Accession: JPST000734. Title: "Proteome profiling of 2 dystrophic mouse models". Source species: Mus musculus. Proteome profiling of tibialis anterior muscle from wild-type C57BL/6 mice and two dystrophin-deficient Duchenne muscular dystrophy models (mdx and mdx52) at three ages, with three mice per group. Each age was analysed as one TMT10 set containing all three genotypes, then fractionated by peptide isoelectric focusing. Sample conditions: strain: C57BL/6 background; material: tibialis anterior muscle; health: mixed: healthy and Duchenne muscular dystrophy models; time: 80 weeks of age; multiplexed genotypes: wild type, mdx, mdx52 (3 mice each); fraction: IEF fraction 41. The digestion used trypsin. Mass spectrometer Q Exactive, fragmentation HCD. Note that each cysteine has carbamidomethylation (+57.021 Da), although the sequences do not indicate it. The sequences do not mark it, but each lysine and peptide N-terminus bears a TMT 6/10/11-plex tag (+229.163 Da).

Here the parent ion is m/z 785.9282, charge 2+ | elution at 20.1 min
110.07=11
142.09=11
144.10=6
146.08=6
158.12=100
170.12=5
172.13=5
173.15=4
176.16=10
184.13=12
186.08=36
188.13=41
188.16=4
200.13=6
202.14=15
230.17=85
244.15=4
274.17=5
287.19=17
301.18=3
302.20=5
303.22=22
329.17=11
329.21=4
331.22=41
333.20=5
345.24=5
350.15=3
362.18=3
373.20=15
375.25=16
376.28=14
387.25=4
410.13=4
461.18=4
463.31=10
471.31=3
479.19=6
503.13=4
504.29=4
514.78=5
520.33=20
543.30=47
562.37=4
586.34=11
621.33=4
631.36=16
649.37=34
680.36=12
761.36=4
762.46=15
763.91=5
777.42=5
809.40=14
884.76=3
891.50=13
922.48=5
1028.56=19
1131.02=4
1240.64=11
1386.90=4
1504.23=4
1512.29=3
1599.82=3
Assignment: TPDHEIQ(+0.98)GSK
How sure: very high
Calculated monoisotopic mass: 1569.8404 Da; Intensity explained: 48%; Order taken from the database: P2-D3
Assigned peaks: {"immonium H": 110.07, "tag ion": 230.17, "a1": 303.22, "b1": 331.22, "internal PDH": 350.15, "y1": 376.28, "y2": 463.31, "internal PDHE": 479.19, "y7²⁺": 514.78, "y3": 520.33, "b3": 543.30, "y4-H2O": 631.36, "y4": 649.37, "b4": 680.36, "y5": 762.46, "b5": 809.40, "y6": 891.50, "b6": 922.48, "y7": 1028.56, "y9": 1240.64}